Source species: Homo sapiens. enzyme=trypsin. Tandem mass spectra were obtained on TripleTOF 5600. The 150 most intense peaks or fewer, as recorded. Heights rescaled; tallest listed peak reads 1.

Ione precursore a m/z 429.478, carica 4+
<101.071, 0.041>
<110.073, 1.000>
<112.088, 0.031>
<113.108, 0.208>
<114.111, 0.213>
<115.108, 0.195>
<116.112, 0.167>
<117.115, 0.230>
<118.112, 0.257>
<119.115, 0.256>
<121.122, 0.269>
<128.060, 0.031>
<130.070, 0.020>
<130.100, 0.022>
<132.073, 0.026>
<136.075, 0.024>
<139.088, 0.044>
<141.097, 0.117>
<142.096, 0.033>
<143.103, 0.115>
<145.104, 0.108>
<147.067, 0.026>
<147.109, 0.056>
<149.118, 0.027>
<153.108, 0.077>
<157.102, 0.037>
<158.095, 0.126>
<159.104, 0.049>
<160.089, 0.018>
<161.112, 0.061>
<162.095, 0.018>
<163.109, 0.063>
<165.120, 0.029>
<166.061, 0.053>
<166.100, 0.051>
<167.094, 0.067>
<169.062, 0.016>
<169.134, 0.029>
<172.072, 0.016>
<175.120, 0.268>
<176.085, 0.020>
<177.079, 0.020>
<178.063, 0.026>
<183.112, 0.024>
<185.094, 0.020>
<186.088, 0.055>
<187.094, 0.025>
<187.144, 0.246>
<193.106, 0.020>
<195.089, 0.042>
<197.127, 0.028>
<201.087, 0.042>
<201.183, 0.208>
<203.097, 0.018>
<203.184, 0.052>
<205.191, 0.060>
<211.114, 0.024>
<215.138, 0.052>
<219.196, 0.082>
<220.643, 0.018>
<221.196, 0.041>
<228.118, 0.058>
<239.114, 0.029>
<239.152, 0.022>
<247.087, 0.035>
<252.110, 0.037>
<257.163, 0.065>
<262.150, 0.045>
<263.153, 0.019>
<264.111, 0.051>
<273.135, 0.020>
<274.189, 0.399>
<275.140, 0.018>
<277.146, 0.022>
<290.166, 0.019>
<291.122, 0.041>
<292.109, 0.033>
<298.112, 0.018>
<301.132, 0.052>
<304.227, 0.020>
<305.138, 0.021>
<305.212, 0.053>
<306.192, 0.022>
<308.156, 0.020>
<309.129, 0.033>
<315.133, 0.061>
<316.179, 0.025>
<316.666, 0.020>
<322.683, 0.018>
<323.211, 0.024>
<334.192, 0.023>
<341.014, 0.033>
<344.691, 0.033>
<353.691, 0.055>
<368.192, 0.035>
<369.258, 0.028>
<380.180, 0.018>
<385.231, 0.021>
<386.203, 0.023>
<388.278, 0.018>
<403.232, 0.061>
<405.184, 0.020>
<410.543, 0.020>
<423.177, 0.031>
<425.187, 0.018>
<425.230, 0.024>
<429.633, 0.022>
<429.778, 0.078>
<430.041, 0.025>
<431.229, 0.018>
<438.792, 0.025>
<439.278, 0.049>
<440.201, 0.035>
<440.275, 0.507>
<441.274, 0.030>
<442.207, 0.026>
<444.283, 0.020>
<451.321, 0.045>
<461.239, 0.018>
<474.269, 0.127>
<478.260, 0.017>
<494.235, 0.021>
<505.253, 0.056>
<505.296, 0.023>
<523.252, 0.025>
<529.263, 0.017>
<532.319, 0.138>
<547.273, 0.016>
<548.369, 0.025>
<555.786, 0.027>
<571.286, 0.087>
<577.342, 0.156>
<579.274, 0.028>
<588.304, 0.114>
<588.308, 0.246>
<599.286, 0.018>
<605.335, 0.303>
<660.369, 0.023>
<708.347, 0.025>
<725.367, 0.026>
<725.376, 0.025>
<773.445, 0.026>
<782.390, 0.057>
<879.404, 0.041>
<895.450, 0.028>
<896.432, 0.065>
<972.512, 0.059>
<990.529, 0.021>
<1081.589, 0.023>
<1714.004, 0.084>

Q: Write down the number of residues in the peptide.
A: Number of residues: 12.

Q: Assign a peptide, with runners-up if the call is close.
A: [iTRAQ8plex]-YHTINGHNAEVR (firm, 99%)

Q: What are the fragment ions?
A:
H immonium	110.07
a1	440.28
y2	274.19
b2	605.34
reporter	121.12
y1	175.12
reporter	118.11
reporter	119.12
internal TI-CO	187.14
y5	588.31
reporter	117.12
reporter	114.11
reporter	113.11
reporter	115.11
reporter	116.11
a2	577.34
y4	474.27
y1-NH3	158.10
y5-NH3	571.29
internal GH-CO	167.09
y2-NH3	257.16
y8	896.43
y3	403.23
internal NAE	315.13
b6-H2O	972.51
y7	782.39
y9^2	505.25
b3^2	353.69
internal NA	186.09
tag ion	305.21
internal TI	215.14
internal GH	195.09
internal AE	201.09
y8-NH3	879.40
internal HN	252.11
y8-NH3^2	440.20
internal NGH	309.13
b3-H2O^2	344.69
R-NH3 immonium	112.09
a1+i	441.27
internal HT	239.11
internal TI-H2O	197.13
y10^2	555.79
y6	725.37
y6-NH3	708.35
Y immonium	136.08
p-NH3^4	425.23
y3-NH3	386.20
b6	990.53
internal NG	172.07
y10-NH3^2	547.27

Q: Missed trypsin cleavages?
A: No site was missed.

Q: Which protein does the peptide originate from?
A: Heterogeneous nuclear ribonucleoproteins A2/B1 (HNRNPA2B1, P22626), residues 174 to 185.

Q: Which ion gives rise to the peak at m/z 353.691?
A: You are looking at b3^2 at m/z 353.691, which corresponds to the first 3 residues (YHT), charge 2+.